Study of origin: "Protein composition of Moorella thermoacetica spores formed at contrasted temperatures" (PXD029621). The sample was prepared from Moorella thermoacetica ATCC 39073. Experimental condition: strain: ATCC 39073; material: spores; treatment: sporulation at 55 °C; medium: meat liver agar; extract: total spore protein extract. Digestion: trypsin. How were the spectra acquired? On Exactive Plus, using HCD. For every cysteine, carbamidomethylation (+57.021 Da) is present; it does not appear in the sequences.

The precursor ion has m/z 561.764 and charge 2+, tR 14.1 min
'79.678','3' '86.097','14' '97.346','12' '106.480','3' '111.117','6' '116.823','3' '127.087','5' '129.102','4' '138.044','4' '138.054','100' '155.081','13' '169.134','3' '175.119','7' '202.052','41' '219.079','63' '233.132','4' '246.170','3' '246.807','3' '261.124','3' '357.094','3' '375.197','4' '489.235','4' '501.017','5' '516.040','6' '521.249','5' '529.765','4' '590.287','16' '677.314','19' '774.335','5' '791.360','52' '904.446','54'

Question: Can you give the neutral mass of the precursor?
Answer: Multiplying (m/z − 1.00728) by 2 gives a neutral mass of 1121.513 Da.

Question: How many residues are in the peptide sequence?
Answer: Residues: 10.

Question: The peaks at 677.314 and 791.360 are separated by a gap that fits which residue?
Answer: The spacing of 114.046 matches asparagine (N), whose residue mass is 114.043.

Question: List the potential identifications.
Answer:
  AM[Oxidation]INSTNAER: 99%

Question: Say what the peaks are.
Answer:
  219.079 b2
  904.446 y8
  791.360 y7
  677.314 y6
  590.287 y5
  86.097 imm(L/I)
  155.081 b2-CH4SO
  175.119 y1
  774.335 y7-NH3
  489.235 y4
  375.197 y3
  529.765 prec-CH4SO++
  233.132 M[Oxidation]I-CO internal
  261.124 M[Oxidation]I internal

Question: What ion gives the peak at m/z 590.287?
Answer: For m/z 590.287, the assignment is y5: the last 5 residues (TNAER), charge 1+.